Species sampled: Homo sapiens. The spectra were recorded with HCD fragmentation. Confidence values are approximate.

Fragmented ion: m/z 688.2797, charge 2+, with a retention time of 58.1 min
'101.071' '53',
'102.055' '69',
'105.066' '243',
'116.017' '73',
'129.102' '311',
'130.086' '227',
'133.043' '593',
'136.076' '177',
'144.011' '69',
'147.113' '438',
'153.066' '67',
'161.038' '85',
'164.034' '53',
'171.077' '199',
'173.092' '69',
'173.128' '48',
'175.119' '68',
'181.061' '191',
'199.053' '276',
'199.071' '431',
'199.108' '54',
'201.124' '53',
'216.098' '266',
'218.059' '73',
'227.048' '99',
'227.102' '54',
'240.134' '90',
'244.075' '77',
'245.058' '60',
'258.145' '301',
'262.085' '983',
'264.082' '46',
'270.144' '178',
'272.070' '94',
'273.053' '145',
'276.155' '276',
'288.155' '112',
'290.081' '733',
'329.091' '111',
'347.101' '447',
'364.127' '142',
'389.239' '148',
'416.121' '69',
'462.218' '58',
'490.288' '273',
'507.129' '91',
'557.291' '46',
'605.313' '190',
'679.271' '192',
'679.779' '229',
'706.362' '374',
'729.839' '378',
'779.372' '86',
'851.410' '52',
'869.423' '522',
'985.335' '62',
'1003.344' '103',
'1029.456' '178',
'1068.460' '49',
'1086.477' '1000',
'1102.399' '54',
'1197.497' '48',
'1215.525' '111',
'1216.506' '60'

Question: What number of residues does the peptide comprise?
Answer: The peptide has 11 residues.

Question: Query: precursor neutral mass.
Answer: The calculation (m/z − 1.00728) × 2 returns 1374.545 Da.

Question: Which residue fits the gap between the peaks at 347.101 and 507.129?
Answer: Peak-to-peak difference 160.028; matches cysteine (C) with carbamidomethylation, residue mass 160.031.

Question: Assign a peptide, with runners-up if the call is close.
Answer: C(+57.02)EGC(+57.02)YTDTLEK
Est. probability: 0.99

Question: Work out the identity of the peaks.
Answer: {"y_1 +K": 147.11, "y_2 +E": 276.16, "y_3 +L": 389.24, "y_4 +T": 490.29, "y_5 +D": 605.31, "y_6 +T": 706.36, "y_7 +Y": 869.42, "y_8 +C(+57.02)": 1029.46, "y_9 +G": 1086.48, "y_10 +E": 1215.53, "b_2 +C(+57.02)E": 290.08, "b_3 +G": 347.10, "b_4 +C(+57.02)": 507.13, "y_1-H2O": 129.10, "y_1-NH3": 130.09, "y_2-H2O": 258.15, "y_7-H2O": 851.41, "y_9-H2O": 1068.46, "b_2-H2O": 272.07, "b_3-H2O": 329.09, "a_1": 133.04, "a_2": 262.09, "precursor-H2O++": 679.27, "int(GC(+57.02))": 218.06, "immonium E": 102.06, "immonium Y": 136.08, "precursor-H2O++ M+1": 679.78}

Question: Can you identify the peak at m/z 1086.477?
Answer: The ion y_9 accounts for m/z 1086.477: the last 9 residues (GCYTDTLEK), charge 1+.

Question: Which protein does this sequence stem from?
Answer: Zyxin (ZYX, Q15942), residues 433 to 443.